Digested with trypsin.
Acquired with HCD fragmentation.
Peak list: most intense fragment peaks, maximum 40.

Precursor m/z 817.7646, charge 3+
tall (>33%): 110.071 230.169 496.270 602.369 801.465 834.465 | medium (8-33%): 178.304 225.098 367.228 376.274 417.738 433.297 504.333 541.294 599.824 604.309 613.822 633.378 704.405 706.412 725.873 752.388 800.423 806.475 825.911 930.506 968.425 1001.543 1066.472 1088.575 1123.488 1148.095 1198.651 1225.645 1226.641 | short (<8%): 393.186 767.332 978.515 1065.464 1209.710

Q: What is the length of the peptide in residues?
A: The peptide is 19 residues long.

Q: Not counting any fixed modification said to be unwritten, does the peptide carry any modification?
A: Yes. Modification entry: a TMT 6/10/11-plex tag on the N-terminus and a TMT 6/10/11-plex tag on K19.

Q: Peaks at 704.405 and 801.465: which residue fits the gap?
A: The spacing of 97.060 matches proline (P), whose residue mass is 97.053.

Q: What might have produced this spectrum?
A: (+229.16)-HEPLQPSAHHSAEPAEAGK(+229.16), firm, 99%

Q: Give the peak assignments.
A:
immonium H	110.071
HS internal	225.098
whole tag	230.169
b1+	367.228
y1+	376.274
PSAH internal	393.186
b5++	417.738
y2+	433.297
b2+	496.270
y3+	504.333
y10-H2O++	604.309
b9++	613.822
y4+	633.378
y5+	704.405
b4+	706.412
b11++	725.873
b12-H2O++	752.388
y6+	801.465
a5+	806.475
b13++	825.911
b5+	834.465
y7+	930.506
y17++	978.515
y8+	1001.543
y9+	1088.575
a9+	1198.651
y10+	1225.645
b9+	1226.641

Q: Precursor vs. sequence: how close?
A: Error +0.5 ppm vs. calculated m/z 817.7642.

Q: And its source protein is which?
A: Methyl-CpG-binding protein 2 (Mecp2, Q9Z2D6, Mus musculus), residues 43 to 61.

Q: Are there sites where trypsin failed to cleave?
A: It has none.

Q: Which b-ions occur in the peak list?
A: b1, b2, b4, b5, b9, b11 and b13.